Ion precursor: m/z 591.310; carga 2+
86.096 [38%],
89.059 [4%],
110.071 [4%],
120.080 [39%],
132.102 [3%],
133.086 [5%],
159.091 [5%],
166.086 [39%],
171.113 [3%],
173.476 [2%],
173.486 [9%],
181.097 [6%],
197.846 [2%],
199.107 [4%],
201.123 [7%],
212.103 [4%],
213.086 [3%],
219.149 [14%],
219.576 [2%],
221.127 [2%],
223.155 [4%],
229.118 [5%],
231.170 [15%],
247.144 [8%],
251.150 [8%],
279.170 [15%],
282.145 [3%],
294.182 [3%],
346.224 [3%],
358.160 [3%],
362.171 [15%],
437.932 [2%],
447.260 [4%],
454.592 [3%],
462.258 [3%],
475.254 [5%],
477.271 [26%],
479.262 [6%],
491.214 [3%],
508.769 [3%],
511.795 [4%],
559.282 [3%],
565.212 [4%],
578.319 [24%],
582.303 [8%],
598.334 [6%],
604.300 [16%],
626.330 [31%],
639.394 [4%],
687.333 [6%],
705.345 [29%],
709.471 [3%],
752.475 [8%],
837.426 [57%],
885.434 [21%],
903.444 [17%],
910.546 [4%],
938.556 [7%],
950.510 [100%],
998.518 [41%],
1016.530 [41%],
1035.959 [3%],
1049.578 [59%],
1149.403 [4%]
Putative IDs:
1. FVDIETPTLF [99%]
PTMs: none
Chemical formula: C57H84N10O17
Monoisotopic mass: 1180.6016 Da
Explained intensity: 52%
Backbone bonds with an ion: 7 of 9
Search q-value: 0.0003
Source protein: Aspartate--tRNA ligase, mitochondrial (DARS2, Q6PI48)
Species: Homo sapiens
Neutral mass: 1180.605 Da
Residues the ladder does not order: F1-V2, P7-T8
Assigned peaks: 166.086 is y1 +F; 279.170 is y2 +L; 477.271 is y4 +PT; 578.319 is y5 +T; 247.144 is b2 +FV; 362.171 is b3 +D; 475.254 is b4 +I; 604.300 is b5 +E; 705.345 is b6 +T; 903.444 is b8 +PT; 1016.530 is b9 +L; 687.333 is b6-H2O; 885.434 is b8-H2O; 998.518 is b9-H2O; 219.149 is a2; 447.260 is a4; 582.303 is p-H2O^2; 171.113 is int TP-CO; 181.097 is int TP-H2O; 199.107 is int TP; 201.123 is int DI-CO; 229.118 is int DI; 358.160 is int DIE; 86.096 is imm(L/I); 120.080 is imm(F)

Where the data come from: The biological source of the sample is Homo sapiens. Sample details: run type: fraction series; strain: SK-N-MC expressing HLA-A*02:01; material: cells; health: Ewing sarcoma; treatment: untreated; extract: HLA class I peptides (bb7.2 immunoprecipitation); fraction: 7. The samples were not digested with a protease. For these measurements the instrument was Orbitrap Fusion.